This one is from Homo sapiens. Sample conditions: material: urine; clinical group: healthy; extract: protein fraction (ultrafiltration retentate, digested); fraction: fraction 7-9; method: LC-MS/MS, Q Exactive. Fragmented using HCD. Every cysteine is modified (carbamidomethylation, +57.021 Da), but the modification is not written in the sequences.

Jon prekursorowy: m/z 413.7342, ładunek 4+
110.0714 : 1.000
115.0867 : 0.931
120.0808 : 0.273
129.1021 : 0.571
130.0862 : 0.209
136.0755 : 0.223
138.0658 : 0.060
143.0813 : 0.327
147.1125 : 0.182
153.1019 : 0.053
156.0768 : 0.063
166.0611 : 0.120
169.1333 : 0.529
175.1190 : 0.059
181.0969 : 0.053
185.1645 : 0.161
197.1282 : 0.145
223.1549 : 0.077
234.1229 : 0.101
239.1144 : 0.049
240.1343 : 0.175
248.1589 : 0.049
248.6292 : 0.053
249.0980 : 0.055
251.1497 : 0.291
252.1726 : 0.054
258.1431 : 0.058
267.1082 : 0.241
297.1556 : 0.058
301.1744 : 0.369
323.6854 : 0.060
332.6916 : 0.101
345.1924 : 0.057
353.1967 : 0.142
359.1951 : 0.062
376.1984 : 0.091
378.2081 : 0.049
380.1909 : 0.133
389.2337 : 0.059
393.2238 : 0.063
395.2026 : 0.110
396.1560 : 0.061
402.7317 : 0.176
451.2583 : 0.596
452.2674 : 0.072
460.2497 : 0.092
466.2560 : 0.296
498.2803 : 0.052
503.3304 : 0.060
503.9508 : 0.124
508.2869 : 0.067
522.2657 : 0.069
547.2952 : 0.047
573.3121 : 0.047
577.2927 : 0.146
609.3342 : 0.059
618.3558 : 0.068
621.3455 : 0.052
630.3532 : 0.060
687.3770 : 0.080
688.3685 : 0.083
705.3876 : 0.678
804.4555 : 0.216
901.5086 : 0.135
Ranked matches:
  (carb)-VLHEKTPVSDRVTK	99%
Precursor mass error: +1.4 ppm | Intensity explained: 77% | Cleavages seen: 11 of 13 | Source protein: Albumin (ALB, P02768) | Position in protein: 486-499 | Species: Homo sapiens | Observed mass: 1650.908 Da
Matched peaks: 147.1125 y1, 248.1589 y2, 503.3304 y4, 618.3558 y5, 705.3876 y6, 353.1967 y6++, 804.4555 y7, 402.7317 y7++, 901.5086 y8, 451.2583 y8++, 301.1744 y8+++, 630.3532 y11++, 466.2560 y12+++, 503.9508 y13+++, 143.0813 b1, 393.2238 b3, 522.2657 b4, 129.1021 y1-H2O, 130.0862 y1-NH3, 687.3770 y6-H2O, 621.3455 y11-H2O++, 115.0867 a1, 169.1333 internal PV-CO, 197.1282 internal PV, 223.1549 internal LH-CO, 239.1144 internal HE-CO, 240.1343 internal EK-H2O, 249.0980 internal HE-H2O, 251.1497 internal LH, 258.1431 internal EK, 267.1082 internal HE, 380.1909 internal LHE, 395.2026 internal HEK, 508.2869 internal LHEK, 110.0714 imm(H)